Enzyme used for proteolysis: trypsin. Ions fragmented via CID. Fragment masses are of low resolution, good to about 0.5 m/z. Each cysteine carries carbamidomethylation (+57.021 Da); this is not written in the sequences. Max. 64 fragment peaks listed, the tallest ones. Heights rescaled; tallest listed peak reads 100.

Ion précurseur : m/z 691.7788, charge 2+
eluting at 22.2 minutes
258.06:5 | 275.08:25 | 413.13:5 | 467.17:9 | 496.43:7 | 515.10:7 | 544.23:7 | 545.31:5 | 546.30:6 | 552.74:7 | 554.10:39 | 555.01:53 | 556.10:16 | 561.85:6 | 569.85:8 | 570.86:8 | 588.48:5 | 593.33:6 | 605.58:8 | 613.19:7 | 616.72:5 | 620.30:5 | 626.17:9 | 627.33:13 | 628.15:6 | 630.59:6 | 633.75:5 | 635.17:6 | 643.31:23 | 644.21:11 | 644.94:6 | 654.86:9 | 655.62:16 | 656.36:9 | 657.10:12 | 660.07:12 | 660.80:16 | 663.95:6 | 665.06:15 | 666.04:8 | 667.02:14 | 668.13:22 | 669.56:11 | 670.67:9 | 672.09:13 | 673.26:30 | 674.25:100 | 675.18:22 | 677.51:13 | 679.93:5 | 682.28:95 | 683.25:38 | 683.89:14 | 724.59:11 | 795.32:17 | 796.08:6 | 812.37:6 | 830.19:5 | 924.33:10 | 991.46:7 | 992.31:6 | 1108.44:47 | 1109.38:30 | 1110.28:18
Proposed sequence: CNPSEQISCCK, near certain
Chemical formula: C52H87N17O21S3
Mass error: +0.4 ppm
Bond coverage: 5 of 10
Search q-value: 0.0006
Measured neutral mass: 1381.543 Da
Order taken from the database: C1-N2, P3-S4, Q6-I7, C9-K11
Peak annotations: 682.28: p-H2O++, 555.01: y9++, 1108.44: y9, 554.10: y4, 1109.38: y9 13C, 275.08: b2, 795.32: y6, 924.33: y7, 467.17: y3, 812.37: b7-NH3, 258.06: b2-NH3